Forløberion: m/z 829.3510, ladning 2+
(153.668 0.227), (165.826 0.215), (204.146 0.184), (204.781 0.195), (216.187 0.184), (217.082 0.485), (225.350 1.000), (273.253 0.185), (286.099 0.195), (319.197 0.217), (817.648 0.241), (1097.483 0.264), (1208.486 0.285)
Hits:
- TDSEQNGSSTM[Oxidation]ANATK (60%)
Observed mass: 1656.687 Da
Peak identities: {"217.08": "b2", "1097.48": "y11", "319.20": "y3", "286.10": "b3-H2O"}

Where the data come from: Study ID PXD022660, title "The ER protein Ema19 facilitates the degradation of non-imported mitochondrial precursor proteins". Organisms in this study: Chlamydomonas reinhardtii and Saccharomyces cerevisiae. Experimental condition: material: cell lysate; medium: full medium with 2% glucose; extract: GFP-Trap co-immunoprecipitation, on-bead tryptic digest. Protein digestion was performed with trypsin. The instrument was Q Exactive HF. Note that fragments of known charge are reported as if singly charged.